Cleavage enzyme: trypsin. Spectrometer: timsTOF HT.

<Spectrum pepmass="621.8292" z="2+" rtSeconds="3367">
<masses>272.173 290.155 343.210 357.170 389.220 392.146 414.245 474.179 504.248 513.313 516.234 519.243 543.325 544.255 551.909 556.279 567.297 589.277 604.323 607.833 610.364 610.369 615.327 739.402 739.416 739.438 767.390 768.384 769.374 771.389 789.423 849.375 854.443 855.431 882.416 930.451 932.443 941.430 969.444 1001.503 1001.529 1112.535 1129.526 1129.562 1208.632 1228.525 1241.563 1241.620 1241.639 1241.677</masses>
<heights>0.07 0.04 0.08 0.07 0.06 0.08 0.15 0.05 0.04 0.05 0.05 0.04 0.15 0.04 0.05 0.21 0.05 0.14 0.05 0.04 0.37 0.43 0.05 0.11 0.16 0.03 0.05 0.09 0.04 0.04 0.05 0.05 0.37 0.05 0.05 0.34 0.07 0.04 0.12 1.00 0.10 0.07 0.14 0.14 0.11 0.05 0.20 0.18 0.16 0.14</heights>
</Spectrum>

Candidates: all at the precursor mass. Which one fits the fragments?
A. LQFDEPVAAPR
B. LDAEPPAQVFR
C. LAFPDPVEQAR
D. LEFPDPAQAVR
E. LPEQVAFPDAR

(A)

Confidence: almost certain, 99%
Fragment annotation:
272.173: y2
343.210: y3
389.220: b3
392.146: internal-FDE
414.245: y4
504.248: b4
513.313: y5
556.279: y10-18^2
610.369: y6
739.416: y7
854.443: y8
1001.503: y9
1112.535: y10-17
1129.562: y10